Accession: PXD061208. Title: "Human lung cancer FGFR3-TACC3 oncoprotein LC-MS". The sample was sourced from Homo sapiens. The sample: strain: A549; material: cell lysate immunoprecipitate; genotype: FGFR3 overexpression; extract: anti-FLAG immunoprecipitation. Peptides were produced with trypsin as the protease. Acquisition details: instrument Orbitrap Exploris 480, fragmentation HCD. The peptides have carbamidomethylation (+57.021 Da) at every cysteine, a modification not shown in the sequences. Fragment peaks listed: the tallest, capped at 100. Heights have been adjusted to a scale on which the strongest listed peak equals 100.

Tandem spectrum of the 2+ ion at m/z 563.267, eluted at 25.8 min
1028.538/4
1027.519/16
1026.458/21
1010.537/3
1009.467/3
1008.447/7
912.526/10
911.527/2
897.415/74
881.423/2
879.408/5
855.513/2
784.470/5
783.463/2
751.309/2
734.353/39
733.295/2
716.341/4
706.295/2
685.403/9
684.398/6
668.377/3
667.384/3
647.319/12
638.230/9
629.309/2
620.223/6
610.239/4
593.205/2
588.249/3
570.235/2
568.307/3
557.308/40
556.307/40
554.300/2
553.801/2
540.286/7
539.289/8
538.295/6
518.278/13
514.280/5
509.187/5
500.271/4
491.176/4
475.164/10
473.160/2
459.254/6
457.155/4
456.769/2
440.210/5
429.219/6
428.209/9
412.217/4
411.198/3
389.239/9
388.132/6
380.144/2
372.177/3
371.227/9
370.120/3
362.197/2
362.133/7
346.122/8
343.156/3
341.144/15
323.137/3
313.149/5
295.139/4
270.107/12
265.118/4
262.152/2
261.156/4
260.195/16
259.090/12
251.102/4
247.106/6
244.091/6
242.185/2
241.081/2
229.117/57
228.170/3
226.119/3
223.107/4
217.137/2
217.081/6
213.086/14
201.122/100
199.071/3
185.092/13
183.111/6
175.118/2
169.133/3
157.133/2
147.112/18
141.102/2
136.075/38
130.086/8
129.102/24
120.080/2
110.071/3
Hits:
  VEYSEEELK 0.99
PTMs: none
Chemical formula: C49H76N10O20
Share of listed intensity explained: 59%
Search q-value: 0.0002
Protein: X-ray repair cross-complementing protein 6 (XRCC6, P12956)
Location: 557-565
Measured neutral mass: 1124.519 Da
Interpreted peaks: 201.12: a2, 897.42: y7, 229.12: b2, 734.35: y6, 136.08: immonium Y, 129.10: y1-H2O, 1026.46: y8, 147.11: y1, 260.20: y2, 518.28: y4, 259.09: internal EE, 647.32: y5, 475.16: internal SEEE, 389.24: y3, 371.23: y3-H2O, 346.12: internal SEE, 130.09: y1-NH3, 1008.45: y8-H2O, 362.13: internal EYS-H2O, 388.13: internal EEE, 217.08: internal SE, 440.21: y7-H2O^2+, 509.19: internal EYSE, 879.41: y7-H2O, 251.10: internal YS, 500.27: y4-H2O, 223.11: internal YS-CO, 716.34: y6-H2O, 199.07: internal SE-H2O, 370.12: internal EEE-H2O, 372.18: internal EEL, 629.31: y5-H2O, 380.14: internal EYS, 241.08: internal EE-H2O, 242.19: y2-H2O